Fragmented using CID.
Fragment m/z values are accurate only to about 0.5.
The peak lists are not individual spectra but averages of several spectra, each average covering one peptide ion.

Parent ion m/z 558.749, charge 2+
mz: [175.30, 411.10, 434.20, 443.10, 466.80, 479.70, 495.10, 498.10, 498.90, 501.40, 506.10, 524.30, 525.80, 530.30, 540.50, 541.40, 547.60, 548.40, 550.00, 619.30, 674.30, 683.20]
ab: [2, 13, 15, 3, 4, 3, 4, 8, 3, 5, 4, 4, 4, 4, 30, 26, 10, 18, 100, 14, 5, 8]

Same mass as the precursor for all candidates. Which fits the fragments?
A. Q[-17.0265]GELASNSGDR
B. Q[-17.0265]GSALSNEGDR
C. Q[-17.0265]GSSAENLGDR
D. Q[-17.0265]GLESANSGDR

Candidate D: Q[-17.0265]GLESANSGDR.

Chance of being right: 0.99
Fragment matches:
m/z 175.30: y1
m/z 411.10: b4
m/z 434.20: y4
m/z 498.10: b5
m/z 530.30: y5-H2O
m/z 548.40: y5
m/z 550.00: precursor-H2O++
m/z 619.30: y6
m/z 683.20: b7